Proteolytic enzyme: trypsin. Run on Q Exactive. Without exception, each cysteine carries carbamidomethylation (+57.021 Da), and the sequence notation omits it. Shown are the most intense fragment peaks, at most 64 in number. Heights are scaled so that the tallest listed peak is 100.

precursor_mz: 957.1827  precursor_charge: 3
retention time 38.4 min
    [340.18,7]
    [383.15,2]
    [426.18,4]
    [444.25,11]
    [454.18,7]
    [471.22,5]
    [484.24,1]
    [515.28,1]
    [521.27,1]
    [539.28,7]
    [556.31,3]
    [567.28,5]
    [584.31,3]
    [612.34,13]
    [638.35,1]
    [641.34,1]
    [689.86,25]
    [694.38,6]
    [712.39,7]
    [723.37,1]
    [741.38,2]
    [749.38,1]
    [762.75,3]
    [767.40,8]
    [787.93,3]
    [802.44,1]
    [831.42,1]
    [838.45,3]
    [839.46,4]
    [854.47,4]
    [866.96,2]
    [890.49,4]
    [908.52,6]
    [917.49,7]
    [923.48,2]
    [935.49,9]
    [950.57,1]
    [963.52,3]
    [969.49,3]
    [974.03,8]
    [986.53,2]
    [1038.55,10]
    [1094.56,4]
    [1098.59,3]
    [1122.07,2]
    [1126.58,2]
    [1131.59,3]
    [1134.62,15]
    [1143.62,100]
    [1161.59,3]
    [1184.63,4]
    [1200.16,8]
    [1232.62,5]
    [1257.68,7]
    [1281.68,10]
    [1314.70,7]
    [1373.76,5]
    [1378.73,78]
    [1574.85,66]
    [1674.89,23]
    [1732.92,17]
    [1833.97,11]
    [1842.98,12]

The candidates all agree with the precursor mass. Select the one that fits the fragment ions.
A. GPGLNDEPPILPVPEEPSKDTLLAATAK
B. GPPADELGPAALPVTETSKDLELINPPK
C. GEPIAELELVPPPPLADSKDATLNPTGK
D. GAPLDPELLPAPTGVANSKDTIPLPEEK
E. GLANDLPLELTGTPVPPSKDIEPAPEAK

Result: E, GLANDLPLELTGTPVPPSKDIEPAPEAK.

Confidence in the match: 99%
Marked peaks: y4 = 444.25, b5 = 471.22, y5 = 515.28, a6 = 556.31, b6-NH3 = 567.28, b6 = 584.31, y6 = 612.34, internal PPSKDI = 638.35, y12^2 = 641.34, y13^2 = 689.86, y7-H2O = 723.37, y7 = 741.38, y15^2 = 787.93, y16^2 = 838.45, y8 = 854.47, y17^2 = 866.96, y18^2 = 917.49, b9 = 923.48, y9 = 969.49, y19^2 = 974.03, y20^2 = 1038.55, y22-H2O^2 = 1134.62, y22^2 = 1143.62, y11 = 1184.63, y23^2 = 1200.16, y24^2 = 1257.68, y12 = 1281.68, y25^2 = 1314.70, y13 = 1378.73, y15 = 1574.85, y17 = 1732.92, y18 = 1833.97